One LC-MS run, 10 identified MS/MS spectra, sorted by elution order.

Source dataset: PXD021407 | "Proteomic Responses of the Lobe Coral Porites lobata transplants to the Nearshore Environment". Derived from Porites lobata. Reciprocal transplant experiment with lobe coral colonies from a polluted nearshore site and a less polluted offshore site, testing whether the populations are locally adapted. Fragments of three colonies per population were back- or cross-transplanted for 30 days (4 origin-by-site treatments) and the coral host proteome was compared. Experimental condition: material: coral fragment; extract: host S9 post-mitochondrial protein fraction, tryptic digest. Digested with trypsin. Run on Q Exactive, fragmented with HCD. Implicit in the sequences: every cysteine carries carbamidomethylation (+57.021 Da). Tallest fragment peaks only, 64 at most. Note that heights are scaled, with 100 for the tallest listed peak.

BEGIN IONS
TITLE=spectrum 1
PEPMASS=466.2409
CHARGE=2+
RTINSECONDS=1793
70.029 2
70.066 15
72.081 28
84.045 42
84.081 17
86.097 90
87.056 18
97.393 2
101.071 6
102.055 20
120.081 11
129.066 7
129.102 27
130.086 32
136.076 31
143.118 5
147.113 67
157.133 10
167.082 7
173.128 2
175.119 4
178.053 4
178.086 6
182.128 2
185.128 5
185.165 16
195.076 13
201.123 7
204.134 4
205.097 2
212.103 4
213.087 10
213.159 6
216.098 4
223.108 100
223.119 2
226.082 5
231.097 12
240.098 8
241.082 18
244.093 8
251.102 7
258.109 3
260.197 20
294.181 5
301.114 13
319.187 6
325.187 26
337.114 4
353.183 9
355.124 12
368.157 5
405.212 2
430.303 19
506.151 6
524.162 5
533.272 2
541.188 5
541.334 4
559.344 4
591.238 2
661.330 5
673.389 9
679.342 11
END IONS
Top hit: EENEGLIK (prob. 99%)
Modified residues: none; Molecular formula: C39H66N10O16; Precursor mass error: +1.5 ppm; Share of listed intensity explained: 50%
Fragment ions: 84.045 immonium E-H2O | 84.081 immonium K-NH3 | 86.097 immonium L/I | 87.056 immonium N | 102.055 a1 | 129.102 y1-H2O | 130.086 y1-NH3 | 147.113 y1 | 231.097 a2 | 241.082 b2-H2O | 260.197 y2 | 301.114 int. NEG | 355.124 b3-H2O | 430.303 y4 | 541.188 b5-H2O | 541.334 y5-H2O | 559.344 y5 | 673.389 y6

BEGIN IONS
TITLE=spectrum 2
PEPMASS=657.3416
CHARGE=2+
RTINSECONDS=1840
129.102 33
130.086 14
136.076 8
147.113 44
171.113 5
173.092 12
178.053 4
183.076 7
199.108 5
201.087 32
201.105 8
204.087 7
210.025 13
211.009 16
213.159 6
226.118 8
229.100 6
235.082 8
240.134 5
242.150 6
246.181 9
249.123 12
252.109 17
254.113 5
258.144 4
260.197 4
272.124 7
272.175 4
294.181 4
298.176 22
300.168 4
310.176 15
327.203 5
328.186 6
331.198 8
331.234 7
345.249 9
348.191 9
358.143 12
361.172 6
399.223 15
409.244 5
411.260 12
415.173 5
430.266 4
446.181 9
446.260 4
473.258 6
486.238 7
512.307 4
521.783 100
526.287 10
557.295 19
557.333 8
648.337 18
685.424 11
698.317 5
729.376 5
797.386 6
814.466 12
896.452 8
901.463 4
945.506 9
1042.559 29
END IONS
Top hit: EAAPMEKPDVVK (prob. 99%)
Modified residues: none; Molecular formula: C57H96N14O19S; Precursor mass error: -0.8 ppm; Share of listed intensity explained: 59%
Fragment ions: 129.102 y1-H2O | 130.086 y1-NH3 | 147.113 y1 | 173.092 a2 | 183.076 b2-H2O | 201.087 b2 | 201.105 int. PM-CO | 229.100 int. PM | 240.134 int. AAP | 246.181 y2 | 254.113 b3-H2O | 258.144 int. EK | 272.124 b3 | 345.249 y3 | 358.143 int. PME | 399.223 y7-NH3(2+) | 473.258 y8(2+) | 486.238 int. PMEK | 521.783 y9(2+) | 557.333 y5 | 648.337 prec-H2O(2+) | 685.424 y6 | 698.317 int. PMEKPD | 814.466 y7 | 945.506 y8 | 1042.559 y9

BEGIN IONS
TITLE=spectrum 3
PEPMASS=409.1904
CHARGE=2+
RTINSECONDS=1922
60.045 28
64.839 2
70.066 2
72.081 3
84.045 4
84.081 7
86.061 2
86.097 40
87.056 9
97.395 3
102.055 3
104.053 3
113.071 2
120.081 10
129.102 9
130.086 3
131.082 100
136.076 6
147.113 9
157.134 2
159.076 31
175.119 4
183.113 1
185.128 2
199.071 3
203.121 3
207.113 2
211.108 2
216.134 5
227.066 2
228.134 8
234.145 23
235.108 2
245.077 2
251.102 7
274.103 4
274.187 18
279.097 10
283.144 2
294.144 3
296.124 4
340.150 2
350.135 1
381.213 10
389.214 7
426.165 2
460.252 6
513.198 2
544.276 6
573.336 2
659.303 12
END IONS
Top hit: SADYFSK (prob. 99%)
Modified residues: none; Molecular formula: C37H52N8O13; Precursor mass error: +1.1 ppm; Share of listed intensity explained: 67%
Fragment ions: 60.045 a1 | 84.081 immonium K-NH3 | 120.081 immonium F | 129.102 y1-H2O | 130.086 y1-NH3 | 131.082 a2 | 136.076 immonium Y | 147.113 y1 | 159.076 b2 | 207.113 int. FS-CO | 216.134 y2-H2O | 234.145 y2 | 235.108 int. FS | 251.102 int. DY-CO | 274.103 b3 | 279.097 int. DY | 350.135 int. ADY | 381.213 y3 | 426.165 int. DYF | 513.198 int. DYFS | 544.276 y4 | 659.303 y5

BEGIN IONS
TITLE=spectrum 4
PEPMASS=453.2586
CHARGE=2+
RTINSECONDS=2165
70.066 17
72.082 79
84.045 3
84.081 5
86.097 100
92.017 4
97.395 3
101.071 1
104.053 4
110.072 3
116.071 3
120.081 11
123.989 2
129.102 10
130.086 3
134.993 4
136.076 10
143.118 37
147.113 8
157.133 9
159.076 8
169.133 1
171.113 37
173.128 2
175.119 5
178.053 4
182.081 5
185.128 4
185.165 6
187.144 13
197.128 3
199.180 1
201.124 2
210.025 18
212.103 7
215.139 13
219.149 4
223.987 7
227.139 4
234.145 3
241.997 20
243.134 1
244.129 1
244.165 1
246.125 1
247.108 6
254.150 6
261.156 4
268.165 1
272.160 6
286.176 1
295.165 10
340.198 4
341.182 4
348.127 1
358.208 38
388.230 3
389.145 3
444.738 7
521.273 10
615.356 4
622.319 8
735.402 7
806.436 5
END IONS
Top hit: VALTYPNK (prob. 99%)
Modified residues: none; Molecular formula: C42H68N10O12; Precursor mass error: +0.9 ppm; Share of listed intensity explained: 71%
Fragment ions: 70.066 immonium P | 72.082 immonium V | 84.081 immonium K-NH3 | 86.097 immonium L/I | 129.102 y1-H2O | 130.086 y1-NH3 | 136.076 immonium Y | 143.118 a2 | 147.113 y1 | 157.133 int. AL-CO | 171.113 b2 | 185.128 int. AL | 187.144 int. LT-CO | 197.128 int. LT-H2O | 212.103 int. PN | 215.139 int. LT | 244.129 y2-NH3 | 261.156 y2 | 268.165 int. ALT-H2O | 286.176 int. ALT | 340.198 y3-H2O | 341.182 y3-NH3 | 358.208 y3 | 521.273 y4 | 622.319 y5 | 735.402 y6 | 806.436 y7

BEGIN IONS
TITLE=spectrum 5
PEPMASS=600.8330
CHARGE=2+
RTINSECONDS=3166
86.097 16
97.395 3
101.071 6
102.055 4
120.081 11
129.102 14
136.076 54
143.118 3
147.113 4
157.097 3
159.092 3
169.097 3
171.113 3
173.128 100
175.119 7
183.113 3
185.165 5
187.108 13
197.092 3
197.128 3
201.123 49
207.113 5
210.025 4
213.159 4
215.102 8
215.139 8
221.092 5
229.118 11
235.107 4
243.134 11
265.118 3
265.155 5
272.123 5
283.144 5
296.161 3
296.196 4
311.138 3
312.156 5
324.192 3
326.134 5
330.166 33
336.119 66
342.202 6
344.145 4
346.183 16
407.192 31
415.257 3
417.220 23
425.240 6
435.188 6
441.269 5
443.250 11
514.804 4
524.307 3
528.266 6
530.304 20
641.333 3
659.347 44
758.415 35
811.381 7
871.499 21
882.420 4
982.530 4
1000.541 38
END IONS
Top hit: TVELVEIAGNR (prob. 99%)
Modified residues: none; Molecular formula: C51H89N15O18; Precursor mass error: +0.4 ppm; Share of listed intensity explained: 61%
Fragment ions: 86.097 immonium L/I | 102.055 immonium E | 173.128 a2 | 175.119 y1 | 183.113 b2-H2O | 185.165 int. LV-CO | 201.123 b2 | 213.159 int. LV | 215.139 int. EL-CO | 229.118 int. VE | 243.134 int. EL | 312.156 b3-H2O | 324.192 int. VEL-H2O | 330.166 b3 | 342.202 int. VEL | 346.183 y3 | 415.257 a4 | 417.220 y4 | 425.240 b4-H2O | 441.269 int. VELV | 443.250 b4 | 524.307 b5-H2O | 530.304 y5 | 641.333 y6-H2O | 659.347 y6 | 758.415 y7 | 871.499 y8 | 982.530 y9-H2O | 1000.541 y9

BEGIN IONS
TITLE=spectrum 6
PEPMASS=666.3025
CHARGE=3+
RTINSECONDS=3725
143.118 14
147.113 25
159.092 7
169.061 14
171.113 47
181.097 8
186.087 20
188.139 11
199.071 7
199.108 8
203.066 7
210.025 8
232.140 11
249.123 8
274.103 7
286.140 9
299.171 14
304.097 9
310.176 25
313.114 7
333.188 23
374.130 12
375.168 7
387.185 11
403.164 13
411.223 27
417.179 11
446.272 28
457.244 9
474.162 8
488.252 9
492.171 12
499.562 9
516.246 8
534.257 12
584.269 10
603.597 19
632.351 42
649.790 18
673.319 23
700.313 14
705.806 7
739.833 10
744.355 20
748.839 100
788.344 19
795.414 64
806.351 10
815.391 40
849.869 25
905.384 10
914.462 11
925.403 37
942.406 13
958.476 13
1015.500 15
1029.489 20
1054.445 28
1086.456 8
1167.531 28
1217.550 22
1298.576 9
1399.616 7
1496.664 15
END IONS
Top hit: LGQSDPTMLEHDFDTYK (prob. 99%)
Modified residues: none; Molecular formula: C87H129N21O31S; Precursor mass error: -1.4 ppm; Share of listed intensity explained: 51%
Fragment ions: 143.118 a2 | 147.113 y1 | 171.113 b2 | 181.097 int. PT-H2O | 186.087 int. GQ | 199.108 int. PT | 203.066 int. SD | 299.171 b3 | 310.176 y2 | 411.223 y3 | 584.269 y9(2+) | 649.790 y10(2+) | 673.319 y5 | 700.313 y11(2+) | 739.833 y12-H2O(2+) | 748.839 y12(2+) | 788.344 y6 | 806.351 y13(2+) | 849.869 y14(2+) | 905.384 y15-NH3(2+) | 925.403 y7 | 942.406 y16(2+) | 1054.445 y8 | 1167.531 y9 | 1298.576 y10 | 1399.616 y11 | 1496.664 y12
Probable co-eluting peptide: IGMDVAASEFYK/2 at m/z 665.82, with 417.179 b4 | 457.244 y3 | 516.246 b5 | 744.355 y6 | 815.391 y7 | 914.462 y8 | 1029.489 y9 | 1217.550 y11

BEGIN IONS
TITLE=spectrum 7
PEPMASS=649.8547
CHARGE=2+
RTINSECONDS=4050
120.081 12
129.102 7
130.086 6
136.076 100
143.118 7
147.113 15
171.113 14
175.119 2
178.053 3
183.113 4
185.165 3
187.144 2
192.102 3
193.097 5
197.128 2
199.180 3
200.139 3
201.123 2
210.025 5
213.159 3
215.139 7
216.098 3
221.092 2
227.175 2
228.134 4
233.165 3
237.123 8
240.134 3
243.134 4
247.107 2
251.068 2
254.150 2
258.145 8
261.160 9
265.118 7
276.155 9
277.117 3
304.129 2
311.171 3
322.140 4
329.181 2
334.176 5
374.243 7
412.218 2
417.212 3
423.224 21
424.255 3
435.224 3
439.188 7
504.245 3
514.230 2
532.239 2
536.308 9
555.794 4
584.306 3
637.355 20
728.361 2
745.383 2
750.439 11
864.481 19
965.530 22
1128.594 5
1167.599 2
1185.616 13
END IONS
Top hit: LGYTNLTIFEK (prob. 99%)
Modified residues: none; Molecular formula: C61H95N13O18; Precursor mass error: +2.3 ppm; Share of listed intensity explained: 85%
Fragment ions: 120.081 immonium F | 129.102 y1-H2O | 130.086 y1-NH3 | 136.076 immonium Y | 143.118 a2 | 147.113 y1 | 171.113 b2 | 187.144 int. LT-CO | 193.097 int. GY-CO | 197.128 int. LT-H2O | 200.139 int. NL-CO | 215.139 int. LT | 216.098 int. TN | 221.092 int. GY | 228.134 int. NL | 233.165 int. IF-CO | 237.123 int. YT-CO | 247.107 int. YT-H2O | 258.145 y2-H2O | 261.160 int. IF | 265.118 int. YT | 276.155 y2 | 277.117 int. FE | 304.129 int. GYT-H2O | 311.171 int. TNL-H2O | 322.140 int. GYT | 329.181 int. TNL | 334.176 b3 | 417.212 b4-H2O | 423.224 y3 | 435.224 b4 | 532.239 b5-NH3 | 536.308 y4 | 555.794 y9-H2O(2+) | 584.306 y10-H2O(2+) | 637.355 y5 | 745.383 b7-H2O | 750.439 y6 | 864.481 y7 | 965.530 y8 | 1128.594 y9 | 1167.599 y10-H2O | 1185.616 y10

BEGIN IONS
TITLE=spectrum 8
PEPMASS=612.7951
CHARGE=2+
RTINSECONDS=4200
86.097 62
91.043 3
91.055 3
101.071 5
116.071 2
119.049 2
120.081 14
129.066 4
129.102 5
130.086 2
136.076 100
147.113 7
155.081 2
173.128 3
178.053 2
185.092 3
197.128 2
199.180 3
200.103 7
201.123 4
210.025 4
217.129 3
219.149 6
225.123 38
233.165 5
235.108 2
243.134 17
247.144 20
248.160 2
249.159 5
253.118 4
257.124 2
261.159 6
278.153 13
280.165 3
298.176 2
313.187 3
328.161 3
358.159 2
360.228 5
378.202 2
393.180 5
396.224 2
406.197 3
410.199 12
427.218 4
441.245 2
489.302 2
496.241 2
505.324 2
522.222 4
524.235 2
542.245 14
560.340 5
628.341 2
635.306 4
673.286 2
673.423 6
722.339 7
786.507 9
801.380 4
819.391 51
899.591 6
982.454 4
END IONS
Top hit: [Acetyl]-SLYPSLEDMK (prob. 99%)
Modified residues: acetylation on the N-terminus; Molecular formula: C54H85N11O19S; Precursor mass error: +1.0 ppm; Share of listed intensity explained: 70%
Fragment ions: 86.097 immonium L/I | 129.102 y1-H2O | 130.086 y1-NH3 | 136.076 immonium Y | 147.113 y1 | 173.128 int. SL-CO | 185.092 int. PS | 201.123 int. SL | 225.123 b2-H2O | 243.134 b2 | 278.153 y2 | 280.165 int. PSL-H2O | 298.176 int. PSL | 358.159 int. LED | 378.202 a3 | 393.180 y3 | 406.197 b3 | 410.199 y7(2+) | 427.218 int. PSLE | 522.222 y4 | 542.245 int. PSLED | 635.306 y5 | 673.286 int. PSLEDM | 722.339 y6 | 801.380 y7-H2O | 819.391 y7 | 982.454 y8

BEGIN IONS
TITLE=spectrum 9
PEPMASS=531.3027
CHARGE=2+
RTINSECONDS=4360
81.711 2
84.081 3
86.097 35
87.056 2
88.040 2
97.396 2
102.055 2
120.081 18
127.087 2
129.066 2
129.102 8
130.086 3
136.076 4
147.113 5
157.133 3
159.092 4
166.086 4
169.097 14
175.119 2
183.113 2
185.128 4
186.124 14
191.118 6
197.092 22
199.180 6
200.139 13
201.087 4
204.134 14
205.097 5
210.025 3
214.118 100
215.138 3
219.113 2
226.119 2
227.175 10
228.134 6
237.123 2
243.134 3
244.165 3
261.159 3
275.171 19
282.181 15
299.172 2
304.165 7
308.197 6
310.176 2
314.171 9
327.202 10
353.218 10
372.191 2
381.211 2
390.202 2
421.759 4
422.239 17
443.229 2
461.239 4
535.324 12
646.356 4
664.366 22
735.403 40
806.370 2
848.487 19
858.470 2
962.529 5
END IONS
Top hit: VNIAELFAGK (prob. 99%)
Modified residues: none; Molecular formula: C49H80N12O14; Precursor mass error: -0.8 ppm; Share of listed intensity explained: 79%
Fragment ions: 84.081 immonium K-NH3 | 86.097 immonium L/I | 87.056 immonium N | 102.055 immonium E | 120.081 immonium F | 129.066 int. AG | 129.102 y1-H2O | 130.086 y1-NH3 | 147.113 y1 | 157.133 int. IA-CO | 185.128 int. IA | 186.124 a2 | 191.118 int. FA-CO | 197.092 b2-NH3 | 200.139 int. NI-CO | 201.087 int. AE | 204.134 y2 | 214.118 b2 | 215.138 int. EL-CO | 219.113 int. FA | 228.134 int. NI | 243.134 int. EL | 261.159 int. LF | 275.171 y3 | 299.172 int. NIA | 310.176 b3-NH3 | 314.171 int. IAE | 327.202 b3 | 372.191 int. ELF-H2O | 381.211 b4-NH3 | 390.202 int. ELF | 422.239 y4 | 461.239 int. AELF | 535.324 y5 | 646.356 y6-H2O | 664.366 y6 | 735.403 y7 | 848.487 y8 | 858.470 b8 | 962.529 y9

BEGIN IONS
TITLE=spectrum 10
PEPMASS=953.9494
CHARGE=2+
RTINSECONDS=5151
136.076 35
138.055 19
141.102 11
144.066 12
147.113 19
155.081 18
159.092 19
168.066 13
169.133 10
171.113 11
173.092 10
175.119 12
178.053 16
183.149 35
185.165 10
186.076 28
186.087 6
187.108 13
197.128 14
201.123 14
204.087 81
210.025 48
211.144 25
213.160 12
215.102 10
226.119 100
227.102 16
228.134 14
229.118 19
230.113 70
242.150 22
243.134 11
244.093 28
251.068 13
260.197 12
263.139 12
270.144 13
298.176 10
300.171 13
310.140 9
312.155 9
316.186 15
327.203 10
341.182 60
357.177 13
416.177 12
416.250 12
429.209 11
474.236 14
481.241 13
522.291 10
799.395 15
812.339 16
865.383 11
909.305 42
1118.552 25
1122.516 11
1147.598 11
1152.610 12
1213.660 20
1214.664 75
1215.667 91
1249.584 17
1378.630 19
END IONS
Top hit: TAQDLEMYGVNYFDIK (prob. 90%)
Modified residues: none; Molecular formula: C86H127N19O28S; Precursor mass error: +1.2 ppm; Share of listed intensity explained: 14%
Fragment ions: 136.076 immonium Y | 147.113 y1 | 155.081 b2-H2O | 173.092 b2 | 260.197 y2 | 416.177 b4 | 522.291 y4 | 799.395 y6 | 1118.552 y9 | 1249.584 y10 | 1378.630 y11